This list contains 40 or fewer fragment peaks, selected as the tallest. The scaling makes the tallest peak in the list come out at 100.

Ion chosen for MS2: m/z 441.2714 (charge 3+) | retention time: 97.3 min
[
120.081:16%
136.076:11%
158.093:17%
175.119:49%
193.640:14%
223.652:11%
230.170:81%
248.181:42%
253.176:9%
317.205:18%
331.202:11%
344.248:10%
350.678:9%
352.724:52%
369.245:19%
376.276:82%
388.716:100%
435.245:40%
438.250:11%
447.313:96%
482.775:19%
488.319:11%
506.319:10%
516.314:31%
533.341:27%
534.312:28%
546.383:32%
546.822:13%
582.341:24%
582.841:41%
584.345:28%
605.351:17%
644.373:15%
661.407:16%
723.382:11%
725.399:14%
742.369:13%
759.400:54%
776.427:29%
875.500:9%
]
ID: [TMT6plex]-RFQN[Deamidated]VAK[TMT6plex]
Estimated confidence: 85%
Other possibilities: [TMT6plex]-RFQ[Deamidated]NVAK[TMT6plex] [10%]
The site of the modification is ambiguous.
Mods: a TMT 6/10/11-plex tag on the N-terminus, deamidation on N4 and a TMT 6/10/11-plex tag on K7; Elemental formula: C54[13C]8H102N14[15N]2O15; Calculated mass: 1320.7920 Da; Share of listed intensity explained: 55%; Bonds covered: 6 of 6; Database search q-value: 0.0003; Measured neutral mass: 1320.792 Da; Stretches of unproven order: none
Fragment ions, taking the likeliest candidate: 120.081 = Imm-F | 193.640 = b1²⁺ | 230.170 = cleaved tag | 331.202 = b3²⁺ | 376.276 = y1 | 388.716 = b4²⁺ | 438.250 = b5²⁺ | 447.313 = y2 | 516.314 = b2-NH3 | 533.341 = b2 | 546.383 = y3 | 644.373 = b3-NH3 | 661.407 = precursor²⁺ | 759.400 = b4-NH3 | 776.427 = b4 | 875.500 = b5

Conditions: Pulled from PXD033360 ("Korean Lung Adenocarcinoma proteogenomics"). This sample is of Homo sapiens origin. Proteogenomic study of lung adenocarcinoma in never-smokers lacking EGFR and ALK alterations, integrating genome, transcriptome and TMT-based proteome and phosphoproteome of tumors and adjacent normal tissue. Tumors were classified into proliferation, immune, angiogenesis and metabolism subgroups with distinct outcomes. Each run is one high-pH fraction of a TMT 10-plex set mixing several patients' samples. Conditions of this sample: material: lung tissue; clinical group: never-smoker lung adenocarcinoma without EGFR or ALK alteration; extract: tryptic peptides, high-pH reversed-phase fraction, global proteome; fraction: 7. The protein sample was treated with trypsin for digestion. Peptides were fragmented with HCD and the spectra were recorded on Q Exactive.